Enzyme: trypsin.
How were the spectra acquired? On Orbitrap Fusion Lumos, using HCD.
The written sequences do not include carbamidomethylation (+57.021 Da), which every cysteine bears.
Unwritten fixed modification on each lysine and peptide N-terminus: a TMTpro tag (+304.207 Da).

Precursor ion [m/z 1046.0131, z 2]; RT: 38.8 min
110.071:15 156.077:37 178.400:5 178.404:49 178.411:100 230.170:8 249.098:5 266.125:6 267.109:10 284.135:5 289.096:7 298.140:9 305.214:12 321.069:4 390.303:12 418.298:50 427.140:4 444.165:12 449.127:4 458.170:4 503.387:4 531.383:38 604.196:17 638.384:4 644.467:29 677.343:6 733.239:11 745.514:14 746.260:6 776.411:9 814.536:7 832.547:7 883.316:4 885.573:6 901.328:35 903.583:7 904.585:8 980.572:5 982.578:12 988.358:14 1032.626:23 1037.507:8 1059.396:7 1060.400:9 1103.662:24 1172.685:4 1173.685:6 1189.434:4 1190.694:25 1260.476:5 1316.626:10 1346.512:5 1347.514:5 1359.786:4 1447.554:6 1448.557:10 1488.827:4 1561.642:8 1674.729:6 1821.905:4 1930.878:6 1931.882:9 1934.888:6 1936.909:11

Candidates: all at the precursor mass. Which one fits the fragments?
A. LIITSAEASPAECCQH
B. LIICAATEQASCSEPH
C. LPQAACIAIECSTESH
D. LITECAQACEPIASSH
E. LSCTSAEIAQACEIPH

LIITSAEASPAECCQH, candidate A. Matching the b and y ions to the spectrum gives 19 for A, 5 for B, 2 for C, 3 for D and 2 for E.

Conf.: 0.99
Annotation:
mz,ion
156.08,y(1)
284.14,y(2)
444.17,y(3)
604.20,y(4)
733.24,y(5)
901.33,y(7)
988.36,y(8)
1059.40,y(9)
1346.51,y(12)
1447.55,y(13)
418.30,b(1)
531.38,b(2)
644.47,b(3)
745.51,b(4)
832.55,b(5)
903.58,b(6)
1032.63,b(7)
1103.66,b(8)
1190.69,b(9)
266.13,y(2)-18
267.11,y(2)-17
427.14,y(3)-17
883.32,y(7)-18
814.54,b(5)-18
885.57,b(6)-18
1172.69,b(9)-18
390.30,a(1)
503.39,a(2)
1037.51,precursor-17^2+
289.10,CQ internal
298.14,PAE internal
321.07,CC internal
449.13,CCQ internal
458.17,PAEC internal
746.26,PAECCQ internal
110.07,imm(H)
305.21,tag ion
1060.40,y(9) M+1
1173.69,b(9)-18 M+1
1347.51,y(12) M+1